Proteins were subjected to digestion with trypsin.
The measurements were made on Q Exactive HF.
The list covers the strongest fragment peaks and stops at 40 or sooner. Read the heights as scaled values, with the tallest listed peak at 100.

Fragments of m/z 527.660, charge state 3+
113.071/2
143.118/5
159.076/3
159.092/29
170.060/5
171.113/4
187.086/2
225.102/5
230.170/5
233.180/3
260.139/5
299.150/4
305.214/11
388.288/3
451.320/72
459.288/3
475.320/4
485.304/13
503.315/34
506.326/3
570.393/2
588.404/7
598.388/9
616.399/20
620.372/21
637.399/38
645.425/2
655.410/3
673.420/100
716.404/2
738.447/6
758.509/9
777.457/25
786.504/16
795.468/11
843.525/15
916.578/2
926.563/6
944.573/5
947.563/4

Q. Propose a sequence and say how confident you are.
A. {"(+304.21)-PTLGLGTWK(+304.21)": "99%"}

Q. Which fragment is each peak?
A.
- int LG-CO, 143.118
- int GT, 159.076
- Imm-W, 159.092
- int LG, 171.113
- intact tag, 305.214
- y1, 451.320
- a2, 475.320
- b2-H2O, 485.304
- b2, 503.315
- a3, 588.404
- b3-H2O, 598.388
- b3, 616.399
- y2-NH3, 620.372
- y2, 637.399
- a4, 645.425
- b4-H2O, 655.410
- b4, 673.420
- y3, 738.447
- a5, 758.509
- y4-H2O, 777.457
- b5, 786.504
- y4, 795.468
- b6, 843.525
- a7, 916.578
- b7-H2O, 926.563
- b7, 944.573
- y6-H2O, 947.563

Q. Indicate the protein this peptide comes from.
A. Aldo-keto reductase family 1 member B1 (Akr1b1, P07943), residues 14 to 22 (shared; other genes: 2).

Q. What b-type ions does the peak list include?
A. b2, b3, b4, b5, b6 and b7.

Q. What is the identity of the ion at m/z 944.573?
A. m/z 944.573 is identified as b7, representing the first 7 residues (PTLGLGT), charge 1+.